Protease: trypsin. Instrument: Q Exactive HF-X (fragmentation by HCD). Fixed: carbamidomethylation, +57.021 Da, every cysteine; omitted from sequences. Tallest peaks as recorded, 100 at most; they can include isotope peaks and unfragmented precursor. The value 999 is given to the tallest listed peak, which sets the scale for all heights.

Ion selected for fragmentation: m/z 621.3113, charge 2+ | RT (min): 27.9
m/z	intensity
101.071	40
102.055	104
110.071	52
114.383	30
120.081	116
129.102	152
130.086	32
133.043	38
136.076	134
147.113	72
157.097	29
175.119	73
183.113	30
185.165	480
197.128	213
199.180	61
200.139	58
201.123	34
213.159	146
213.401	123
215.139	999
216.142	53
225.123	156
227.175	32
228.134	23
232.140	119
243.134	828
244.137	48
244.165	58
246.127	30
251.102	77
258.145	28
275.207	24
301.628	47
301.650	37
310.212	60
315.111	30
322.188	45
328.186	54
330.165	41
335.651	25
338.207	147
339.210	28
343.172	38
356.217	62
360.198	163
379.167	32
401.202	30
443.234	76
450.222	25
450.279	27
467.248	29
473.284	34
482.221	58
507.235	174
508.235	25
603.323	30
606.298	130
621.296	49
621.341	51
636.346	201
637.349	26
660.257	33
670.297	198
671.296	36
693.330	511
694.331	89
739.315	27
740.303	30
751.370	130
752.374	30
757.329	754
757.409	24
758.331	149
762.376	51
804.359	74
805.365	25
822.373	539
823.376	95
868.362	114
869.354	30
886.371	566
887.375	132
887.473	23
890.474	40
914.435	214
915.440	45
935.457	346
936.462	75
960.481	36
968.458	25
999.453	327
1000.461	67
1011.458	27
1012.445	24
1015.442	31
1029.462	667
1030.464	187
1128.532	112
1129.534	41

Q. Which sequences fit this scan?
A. {"IVDYDYNARL": 0.99}

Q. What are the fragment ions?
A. 136.076 = imm(Y), 185.165 = a2, 213.159 = b2, 328.186 = b3, 473.284 = y4, 636.346 = y5, 637.349 = y5 M+1, 751.370 = y6, 752.374 = y6 M+1, 914.435 = y7, 915.440 = y7 M+1, 1011.458 = y8-H2O, 1012.445 = y8-NH3, 1029.462 = y8, 1030.464 = y8 M+1, 1128.532 = y9, 1129.534 = y9 M+1